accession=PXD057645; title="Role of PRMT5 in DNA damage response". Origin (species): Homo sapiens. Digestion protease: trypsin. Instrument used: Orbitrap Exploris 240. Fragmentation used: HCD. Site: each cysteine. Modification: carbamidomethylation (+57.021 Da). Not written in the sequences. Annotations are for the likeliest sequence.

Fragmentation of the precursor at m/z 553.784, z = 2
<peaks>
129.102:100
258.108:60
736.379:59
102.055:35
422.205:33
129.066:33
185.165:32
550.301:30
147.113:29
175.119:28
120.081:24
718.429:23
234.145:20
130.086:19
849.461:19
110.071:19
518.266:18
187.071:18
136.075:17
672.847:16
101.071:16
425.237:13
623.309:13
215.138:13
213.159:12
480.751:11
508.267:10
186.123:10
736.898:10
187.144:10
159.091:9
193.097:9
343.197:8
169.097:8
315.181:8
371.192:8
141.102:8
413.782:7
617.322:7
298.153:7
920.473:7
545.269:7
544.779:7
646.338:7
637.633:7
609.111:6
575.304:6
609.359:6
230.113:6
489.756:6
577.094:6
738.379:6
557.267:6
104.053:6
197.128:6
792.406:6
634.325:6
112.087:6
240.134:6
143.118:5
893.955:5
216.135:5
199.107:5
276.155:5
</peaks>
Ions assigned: [(147.113, "y1 +K"), (234.145, "y2 +S"), (422.205, "y4 +GM"), (550.301, "y5 +K"), (736.379, "y6 +W"), (849.461, "y7 +I"), (425.237, "y7²⁺"), (489.756, "y8²⁺ +E"), (518.266, "y9²⁺ +G"), (129.066, "b2 +AG"), (258.108, "b3 +E"), (371.192, "b4 +I"), (557.267, "b5 +W"), (129.102, "y1-H2O"), (130.086, "y1-NH3"), (216.135, "y2-H2O"), (480.751, "y8-H2O²⁺"), (101.071, "a2"), (230.113, "a3"), (343.197, "a4"), (544.779, "prec-H2O²⁺"), (545.269, "prec-NH3²⁺"), (186.123, "int. KG"), (187.071, "int. GE"), (315.181, "int. WK"), (102.055, "immonium E"), (104.053, "immonium M"), (159.091, "immonium W")]
Ranking:
- AGEIWKGMSK: 90%
Chemical formula: C49H79N13O14S
Share of listed intensity explained: 62%
Bonds covered: 8 of 9
Source protein: FACT complex subunit SSRP1 (SSRP1, Q08945)
Position in protein: 581-590
Residues whose order the peaks leave open: G7-M8